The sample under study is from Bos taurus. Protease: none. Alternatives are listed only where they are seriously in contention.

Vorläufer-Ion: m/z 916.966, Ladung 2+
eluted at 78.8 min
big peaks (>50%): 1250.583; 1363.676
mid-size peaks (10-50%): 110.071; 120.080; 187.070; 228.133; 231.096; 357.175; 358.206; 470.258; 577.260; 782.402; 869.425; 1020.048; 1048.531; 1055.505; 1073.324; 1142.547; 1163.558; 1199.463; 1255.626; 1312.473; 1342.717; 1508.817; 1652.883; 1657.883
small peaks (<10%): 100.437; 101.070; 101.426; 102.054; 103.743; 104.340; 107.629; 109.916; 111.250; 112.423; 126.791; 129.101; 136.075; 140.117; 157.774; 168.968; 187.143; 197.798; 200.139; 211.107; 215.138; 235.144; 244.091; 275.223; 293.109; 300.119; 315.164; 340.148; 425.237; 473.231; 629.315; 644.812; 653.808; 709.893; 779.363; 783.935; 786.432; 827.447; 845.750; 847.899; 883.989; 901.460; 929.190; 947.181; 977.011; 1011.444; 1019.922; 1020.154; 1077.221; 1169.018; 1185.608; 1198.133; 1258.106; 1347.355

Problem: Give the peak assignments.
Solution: 358.206 -> y3; 473.231 -> y4; 786.432 -> y7; 901.460 -> y8; 1048.531 -> y9; 1163.558 -> y10; 1250.583 -> y11; 1363.676 -> y12; 228.133 -> b2; 357.175 -> b3; 470.258 -> b4; 129.101 -> y1-H2O; 211.107 -> b2-NH3; 340.148 -> b3-NH3; 200.139 -> a2; 102.054 -> Imm-E; 120.080 -> Imm-F

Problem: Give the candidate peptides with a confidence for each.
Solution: LNEIISDFDSLLDNPK - high, 99%

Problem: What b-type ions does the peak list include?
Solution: b2, b3 and b4.

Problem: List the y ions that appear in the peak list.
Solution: y3, y4, y7, y8, y9, y10, y11 and y12.

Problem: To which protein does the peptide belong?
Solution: Adenylate cyclase type 3 (ADCY3, A0ABI0P283), residues 953 to 968.

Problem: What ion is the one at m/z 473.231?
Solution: That peak, m/z 473.231, is y4: the last 4 residues (DNPK), charge 1+.